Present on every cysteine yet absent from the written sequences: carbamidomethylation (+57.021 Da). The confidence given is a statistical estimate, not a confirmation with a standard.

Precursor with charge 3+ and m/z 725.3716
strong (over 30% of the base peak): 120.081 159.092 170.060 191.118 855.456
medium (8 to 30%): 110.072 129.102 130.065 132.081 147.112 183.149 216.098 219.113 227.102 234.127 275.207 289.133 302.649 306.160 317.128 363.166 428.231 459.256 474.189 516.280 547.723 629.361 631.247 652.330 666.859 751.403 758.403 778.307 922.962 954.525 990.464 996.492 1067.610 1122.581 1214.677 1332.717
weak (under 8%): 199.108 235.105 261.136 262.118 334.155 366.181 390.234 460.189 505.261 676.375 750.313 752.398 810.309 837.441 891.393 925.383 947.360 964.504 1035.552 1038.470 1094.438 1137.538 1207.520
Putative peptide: AFFSQFNPISANVVFDDKK
P(correct): 99%
Explained intensity: 31% | Bonds covered: 12 of 18 | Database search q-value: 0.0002 | Protein: RRM domain-containing protein (LOC100835994, I1J161)
Fragment assignments: F immonium = 120.081 | y1-H2O+ = 129.102 | y1+ = 147.112 | a2+ = 191.118 | b2+ = 219.113 | y2+ = 275.207 | internal FSQ = 363.166 | b3+ = 366.181 | y3+ = 390.234 | y4+ = 505.261 | y5+ = 652.330 | y12++ = 666.859 | y6+ = 751.403 | y8+ = 964.504 | y9+ = 1035.552 | y10+ = 1122.581 | y12+ = 1332.717

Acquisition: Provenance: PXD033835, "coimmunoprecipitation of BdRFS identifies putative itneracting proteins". Species: Brachypodium distachyon. The sample: material: leaf; health: healthy; extract: co-immunoprecipitation eluate, in-gel trypsin digest. Enzymatic digestion was performed using trypsin. MS2 spectra: HCD, acquired on Q Exactive HF.